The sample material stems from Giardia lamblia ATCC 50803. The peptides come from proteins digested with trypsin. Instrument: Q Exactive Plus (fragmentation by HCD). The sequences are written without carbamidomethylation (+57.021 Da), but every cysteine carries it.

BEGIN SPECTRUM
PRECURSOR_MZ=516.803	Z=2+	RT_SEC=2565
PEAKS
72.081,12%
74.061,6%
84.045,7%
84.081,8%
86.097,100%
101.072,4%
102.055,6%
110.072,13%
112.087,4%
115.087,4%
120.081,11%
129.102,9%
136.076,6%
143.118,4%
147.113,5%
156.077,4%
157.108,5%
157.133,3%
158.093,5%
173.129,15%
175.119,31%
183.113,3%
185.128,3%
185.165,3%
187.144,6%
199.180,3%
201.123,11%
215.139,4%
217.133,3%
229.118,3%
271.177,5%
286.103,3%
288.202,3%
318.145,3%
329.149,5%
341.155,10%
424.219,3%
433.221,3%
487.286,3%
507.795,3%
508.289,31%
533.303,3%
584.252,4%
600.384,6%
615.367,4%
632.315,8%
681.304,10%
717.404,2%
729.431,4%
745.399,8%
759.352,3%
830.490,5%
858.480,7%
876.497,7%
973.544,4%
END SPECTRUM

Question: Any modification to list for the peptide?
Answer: No.

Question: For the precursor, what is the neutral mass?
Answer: The m/z less the proton mass (1.00728), all multiplied by 2, is 1031.591 Da.

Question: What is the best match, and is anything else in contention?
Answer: RFEGAALLR 0.99

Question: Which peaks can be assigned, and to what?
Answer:
84.045 → immonium E-H2O
86.097 → immonium L/I
102.055 → immonium E
112.087 → immonium R-NH3
120.081 → immonium F
157.108 → y1-H2O
157.133 → int. AL-CO
158.093 → y1-NH3
175.119 → y1
185.128 → int. AL
271.177 → y2-NH3
288.202 → y2
433.221 → b3
507.795 → parent-H2O++
508.289 → parent-NH3++
600.384 → y6
632.315 → b6
717.404 → a7
729.431 → y7
745.399 → b7
830.490 → a8
858.480 → b8
876.497 → y8